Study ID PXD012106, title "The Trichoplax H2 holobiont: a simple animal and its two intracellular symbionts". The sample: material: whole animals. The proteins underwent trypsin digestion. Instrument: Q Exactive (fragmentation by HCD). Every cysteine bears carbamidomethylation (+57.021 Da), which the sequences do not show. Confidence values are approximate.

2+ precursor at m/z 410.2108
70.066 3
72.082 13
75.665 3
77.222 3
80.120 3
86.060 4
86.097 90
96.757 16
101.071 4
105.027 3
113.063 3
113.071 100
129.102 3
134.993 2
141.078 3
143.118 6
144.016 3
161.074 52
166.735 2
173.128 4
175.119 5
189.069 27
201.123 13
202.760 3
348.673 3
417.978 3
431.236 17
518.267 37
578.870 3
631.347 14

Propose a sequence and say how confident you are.
GMLSQQR (near certain)

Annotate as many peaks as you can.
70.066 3 unassigned
72.082 13 unassigned
75.665 3 unassigned
77.222 3 unassigned
80.120 3 unassigned
86.060 4 unassigned
86.097 90 imm. L/I
96.757 16 unassigned
101.071 4 imm. Q
105.027 3 unassigned
113.063 3 unassigned
113.071 100 unassigned
129.102 3 unassigned
134.993 2 unassigned
141.078 3 unassigned
143.118 6 unassigned
144.016 3 unassigned
161.074 52 a2
166.735 2 unassigned
173.128 4 int(LS-CO)
175.119 5 y1
189.069 27 b2
201.123 13 int(LS)
202.760 3 unassigned
348.673 3 unassigned
417.978 3 unassigned
431.236 17 y3
518.267 37 y4
578.870 3 unassigned
631.347 14 y5